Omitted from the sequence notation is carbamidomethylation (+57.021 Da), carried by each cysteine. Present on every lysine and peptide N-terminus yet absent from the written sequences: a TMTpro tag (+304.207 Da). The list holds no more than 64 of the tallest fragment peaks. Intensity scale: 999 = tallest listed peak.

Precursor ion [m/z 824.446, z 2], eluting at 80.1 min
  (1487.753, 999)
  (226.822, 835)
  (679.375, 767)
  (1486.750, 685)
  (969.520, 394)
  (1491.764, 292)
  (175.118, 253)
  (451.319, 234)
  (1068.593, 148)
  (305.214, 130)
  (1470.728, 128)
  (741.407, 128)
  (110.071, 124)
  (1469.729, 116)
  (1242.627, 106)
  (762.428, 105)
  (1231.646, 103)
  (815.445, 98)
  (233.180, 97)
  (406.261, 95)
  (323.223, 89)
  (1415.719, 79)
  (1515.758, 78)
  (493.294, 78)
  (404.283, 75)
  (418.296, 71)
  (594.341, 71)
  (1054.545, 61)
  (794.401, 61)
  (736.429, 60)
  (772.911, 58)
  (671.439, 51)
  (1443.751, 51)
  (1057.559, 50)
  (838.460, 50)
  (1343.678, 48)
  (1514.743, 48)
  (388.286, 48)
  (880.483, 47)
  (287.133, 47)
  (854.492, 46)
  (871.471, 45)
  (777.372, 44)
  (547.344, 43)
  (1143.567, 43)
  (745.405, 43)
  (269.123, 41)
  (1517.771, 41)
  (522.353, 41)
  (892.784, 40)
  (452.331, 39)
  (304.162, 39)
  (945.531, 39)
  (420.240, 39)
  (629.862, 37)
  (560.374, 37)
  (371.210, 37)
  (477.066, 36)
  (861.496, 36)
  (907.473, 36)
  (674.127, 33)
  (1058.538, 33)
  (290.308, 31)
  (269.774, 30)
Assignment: TSTFLDVYIER
Reliability: 0.99
Theoretical neutral mass: 1646.8840 Da
Matched intensity: 34%
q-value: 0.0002
Observed mass: 1646.877 Da
Peaks accounted for: y(1) (175.118) | y(2) (304.162) | y(5) (679.375) | y(6) (794.401) | y(7) (907.473) | y(8) (1054.545) | y(10) (1242.627) | b(1) (406.261) | b(2) (493.294) | b(3) (594.341) | b(4) (741.407) | b(5) (854.492) | b(6) (969.520) | b(7) (1068.593) | b(8) (1231.646) | y(2)-NH3 (287.133) | y(6)-NH3 (777.372) | p-H2O++ (815.445) | intact tag (305.214)

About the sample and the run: Digestion enzyme: trypsin. The instrument was Orbitrap Fusion Lumos.